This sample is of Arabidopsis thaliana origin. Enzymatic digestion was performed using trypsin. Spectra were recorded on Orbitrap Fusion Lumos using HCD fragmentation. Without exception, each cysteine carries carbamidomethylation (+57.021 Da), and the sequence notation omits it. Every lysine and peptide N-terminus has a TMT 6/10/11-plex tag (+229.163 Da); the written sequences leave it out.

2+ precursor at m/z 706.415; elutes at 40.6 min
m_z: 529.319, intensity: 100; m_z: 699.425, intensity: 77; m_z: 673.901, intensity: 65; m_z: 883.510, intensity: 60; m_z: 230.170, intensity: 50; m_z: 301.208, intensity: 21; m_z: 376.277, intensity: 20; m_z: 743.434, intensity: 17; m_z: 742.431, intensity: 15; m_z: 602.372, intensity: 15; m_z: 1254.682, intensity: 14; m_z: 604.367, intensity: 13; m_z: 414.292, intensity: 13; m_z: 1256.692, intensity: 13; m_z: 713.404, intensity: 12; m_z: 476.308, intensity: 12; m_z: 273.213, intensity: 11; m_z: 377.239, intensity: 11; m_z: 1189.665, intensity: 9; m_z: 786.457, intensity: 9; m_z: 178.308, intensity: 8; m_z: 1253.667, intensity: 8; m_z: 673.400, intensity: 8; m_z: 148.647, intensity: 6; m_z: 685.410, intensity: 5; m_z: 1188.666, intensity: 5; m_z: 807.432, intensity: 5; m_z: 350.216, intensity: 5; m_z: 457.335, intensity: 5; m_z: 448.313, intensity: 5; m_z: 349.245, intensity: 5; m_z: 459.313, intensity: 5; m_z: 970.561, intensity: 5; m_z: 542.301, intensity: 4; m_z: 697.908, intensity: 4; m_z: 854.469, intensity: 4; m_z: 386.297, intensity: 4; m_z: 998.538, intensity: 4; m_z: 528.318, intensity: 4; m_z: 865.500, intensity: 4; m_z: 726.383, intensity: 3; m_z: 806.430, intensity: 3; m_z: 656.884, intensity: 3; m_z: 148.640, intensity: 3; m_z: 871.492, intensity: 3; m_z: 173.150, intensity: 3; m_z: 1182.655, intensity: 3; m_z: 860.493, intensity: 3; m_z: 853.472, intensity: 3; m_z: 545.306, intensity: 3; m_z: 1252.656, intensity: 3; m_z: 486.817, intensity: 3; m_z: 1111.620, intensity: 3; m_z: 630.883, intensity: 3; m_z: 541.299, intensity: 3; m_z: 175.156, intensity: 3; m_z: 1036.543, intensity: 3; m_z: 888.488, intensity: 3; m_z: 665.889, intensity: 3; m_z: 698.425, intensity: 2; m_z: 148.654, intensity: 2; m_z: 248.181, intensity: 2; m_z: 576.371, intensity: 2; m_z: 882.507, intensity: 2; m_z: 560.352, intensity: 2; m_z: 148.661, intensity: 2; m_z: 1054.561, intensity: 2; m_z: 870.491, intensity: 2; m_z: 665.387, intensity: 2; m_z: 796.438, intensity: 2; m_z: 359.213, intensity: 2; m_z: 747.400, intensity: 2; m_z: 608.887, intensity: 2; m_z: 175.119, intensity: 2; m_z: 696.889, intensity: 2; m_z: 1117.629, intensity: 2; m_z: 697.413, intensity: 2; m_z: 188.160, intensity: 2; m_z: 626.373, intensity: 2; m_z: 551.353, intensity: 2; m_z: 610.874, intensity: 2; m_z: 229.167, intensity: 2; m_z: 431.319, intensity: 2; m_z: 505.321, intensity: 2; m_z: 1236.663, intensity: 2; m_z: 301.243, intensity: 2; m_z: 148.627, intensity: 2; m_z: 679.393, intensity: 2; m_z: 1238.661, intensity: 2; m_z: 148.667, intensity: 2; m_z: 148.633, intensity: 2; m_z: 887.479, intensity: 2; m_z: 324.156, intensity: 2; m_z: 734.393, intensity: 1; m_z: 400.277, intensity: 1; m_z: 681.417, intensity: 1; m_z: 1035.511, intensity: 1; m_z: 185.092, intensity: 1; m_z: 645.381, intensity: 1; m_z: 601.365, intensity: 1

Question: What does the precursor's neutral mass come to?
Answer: First m/z − 1.00728, then × 2: 1410.815 Da.

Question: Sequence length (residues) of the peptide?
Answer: Residues: 9.

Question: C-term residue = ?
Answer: Lysine, K.

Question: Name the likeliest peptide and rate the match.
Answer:
  ALDPSPPEK [firm, 99%]

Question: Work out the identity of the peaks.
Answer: 185.09 = int. PS | 230.17 = tag ion | 273.21 = a1 | 301.21 = b1 | 324.16 = int. PPE | 350.22 = y4++ | 376.28 = y1 | 386.30 = a2 | 414.29 = b2 | 505.32 = y2 | 529.32 = b3 | 602.37 = y3 | 626.37 = b4 | 681.42 = y4-H2O | 685.41 = a5 | 697.41 = parent-H2O++ | 697.91 = parent-NH3++ | 699.43 = y4 | 713.40 = b5 | 786.46 = y5 | 865.50 = y6-H2O | 883.51 = y6 | 998.54 = y7 | 1036.54 = b8 | 1111.62 = y8

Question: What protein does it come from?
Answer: Myrosinase 2 (TGG2, Q9C5C2), residues 366 to 374 (not unique: other genes encoding it, 4).

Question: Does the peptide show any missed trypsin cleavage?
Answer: No, none.